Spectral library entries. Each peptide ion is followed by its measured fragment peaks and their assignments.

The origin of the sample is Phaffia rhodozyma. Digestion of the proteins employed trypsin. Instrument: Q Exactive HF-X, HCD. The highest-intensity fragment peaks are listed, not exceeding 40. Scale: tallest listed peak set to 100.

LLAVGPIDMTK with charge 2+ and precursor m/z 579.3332
```
mz=237.123 int=100
mz=136.076 int=99
mz=199.180 int=63 <a2>
mz=227.175 int=50 <b2>
mz=761.385 int=46 <y7>
mz=993.522 int=46
mz=664.365 int=38
mz=931.492 int=35 <y9>
mz=357.066 int=31
mz=265.118 int=28
mz=120.081 int=28
mz=167.055 int=23
mz=129.102 int=21 <y1-H2O>
mz=355.069 int=21
mz=173.128 int=20
mz=298.212 int=20 <b3>
mz=301.141 int=18
mz=201.123 int=17
mz=704.362 int=17 <y6>
mz=110.072 int=17
mz=239.095 int=16
mz=892.477 int=16
mz=175.119 int=14
mz=147.113 int=14 <y1>
mz=216.862 int=13
mz=860.453 int=13 <y8>
mz=211.144 int=12
mz=299.061 int=12
mz=779.390 int=12
mz=475.003 int=11
mz=183.149 int=11
mz=159.091 int=11
mz=213.159 int=11
mz=143.118 int=11
mz=494.226 int=11 <y4>
mz=548.317 int=10
mz=379.201 int=9 <y3>
mz=992.514 int=9
mz=614.345 int=9
mz=184.073 int=9
```
Match confidence: secure, 99%

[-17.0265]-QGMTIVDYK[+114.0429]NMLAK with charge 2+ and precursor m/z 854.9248
```
mz=383.138 int=100 <b4-H2O>
mz=401.149 int=89 <b4>
mz=1195.614 int=64 <y9>
mz=1096.545 int=58 <y8>
mz=496.222 int=54 <b5-H2O>
mz=981.518 int=38 <y7>
mz=468.227 int=28
mz=218.150 int=23 <y2>
mz=486.238 int=23 <a5>
mz=514.233 int=22 <b5>
mz=300.101 int=22 <b3>
mz=576.317 int=20 <y5>
mz=133.086 int=20
mz=818.456 int=17 <y6>
mz=147.113 int=17 <y1>
mz=373.153 int=17 <a4>
mz=215.139 int=15 <internal TI>
mz=868.394 int=15
mz=187.144 int=14 <internal TI-CO>
mz=186.087 int=12
mz=129.102 int=11 <y1-H2O>
mz=357.122 int=11
mz=721.326 int=11
mz=462.273 int=10 <y4>
mz=237.196 int=10
mz=205.100 int=10
mz=243.134 int=9
mz=331.233 int=9 <y3>
mz=120.081 int=9
mz=1320.635 int=9
mz=1109.537 int=8
mz=1234.616 int=8
mz=932.990 int=8
mz=371.192 int=8
mz=130.086 int=7 <y1-NH3>
mz=1308.704 int=7 <y10>
mz=184.073 int=7
mz=1377.656 int=7
mz=841.437 int=7
mz=262.151 int=6
```
Match confidence: secure, 99%

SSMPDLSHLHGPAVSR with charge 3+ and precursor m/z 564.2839
```
mz=136.076 int=100
mz=693.368 int=82 <y13++>
mz=110.071 int=52 <imm H>
mz=120.081 int=50
mz=723.389 int=46 <y7>
mz=233.165 int=40
mz=586.330 int=35 <y6>
mz=462.579 int=34 <y13+++>
mz=867.395 int=32
mz=169.134 int=31
mz=129.102 int=30
mz=417.175 int=27
mz=213.087 int=26
mz=644.840 int=25 <y12++>
mz=427.102 int=24
mz=175.119 int=24 <y1>
mz=193.097 int=23
mz=663.807 int=22
mz=491.259 int=22
mz=511.123 int=21
mz=378.179 int=21
mz=529.134 int=20
mz=307.143 int=20
mz=409.092 int=19
mz=761.869 int=19
mz=217.432 int=19
mz=185.165 int=19
mz=167.055 int=19
mz=499.121 int=18
mz=147.113 int=17
mz=197.128 int=17
mz=530.785 int=17 <y10++>
mz=746.391 int=17
mz=761.365 int=17
mz=836.475 int=17 <y8>
mz=397.091 int=16
mz=175.071 int=16 <b2>
mz=547.142 int=15
mz=758.888 int=15 <y14++>
mz=800.405 int=14
```
Match confidence: secure, 99%

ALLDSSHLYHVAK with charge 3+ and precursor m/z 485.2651
```
mz=157.133 int=100 <a2>
mz=912.452 int=35
mz=185.128 int=33 <b2>
mz=813.385 int=29
mz=456.730 int=26
mz=635.332 int=22 <y11++>
mz=129.102 int=22 <y1-H2O>
mz=120.081 int=22
mz=228.134 int=20
mz=578.790 int=20 <y10++>
mz=218.150 int=19 <y2>
mz=115.050 int=19
mz=556.788 int=18
mz=315.166 int=17
mz=613.809 int=17
mz=173.128 int=17
mz=202.082 int=17
mz=147.113 int=16 <y1>
mz=513.273 int=15
mz=201.123 int=15 <y2-NH3>
mz=605.298 int=15
mz=297.156 int=14
mz=521.276 int=14 <y9++>
mz=583.331 int=12
mz=199.180 int=11
mz=200.139 int=11 <y2-H2O>
mz=110.072 int=10 <imm H>
mz=223.108 int=10
mz=698.357 int=10
mz=446.271 int=10
mz=183.113 int=9
mz=617.340 int=9 <y5>
mz=477.224 int=8
mz=407.195 int=8
mz=204.134 int=8
mz=730.425 int=8 <y6>
mz=130.086 int=8 <y1-NH3>
mz=159.076 int=7
mz=540.241 int=7
mz=1025.536 int=7
```
Match confidence: secure, 99%